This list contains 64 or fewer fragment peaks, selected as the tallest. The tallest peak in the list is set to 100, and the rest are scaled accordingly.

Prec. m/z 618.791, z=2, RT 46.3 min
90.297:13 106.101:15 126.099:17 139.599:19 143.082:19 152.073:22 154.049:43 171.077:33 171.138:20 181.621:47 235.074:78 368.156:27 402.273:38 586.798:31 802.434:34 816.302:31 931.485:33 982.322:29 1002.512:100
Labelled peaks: 402.273 y4, 802.434 y8, 931.485 y9, 1002.512 y10, 235.074 b2, 171.077 b2-CH4SO, 586.798 p-CH4SO^2, 143.082 int AA
Proposed peptides: {"SM(+15.99)AEDAVDAAIK": "probable"}
Mods: oxidation on M2 | Theoretical neutral mass: 1235.5704 Da | Explained intensity: 56% | Bond coverage: 4 of 11 | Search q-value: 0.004 | Taxon: Arabidopsis thaliana | Order taken from the database: S1-M2, D5-D8, A9-K12

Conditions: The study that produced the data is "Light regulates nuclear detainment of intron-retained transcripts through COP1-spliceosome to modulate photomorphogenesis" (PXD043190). The material is from Arabidopsis thaliana. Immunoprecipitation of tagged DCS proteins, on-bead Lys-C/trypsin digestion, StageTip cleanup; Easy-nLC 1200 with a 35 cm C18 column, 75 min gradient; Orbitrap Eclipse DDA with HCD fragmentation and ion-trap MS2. Digestion protease: trypsin. Fragmentation type: HCD.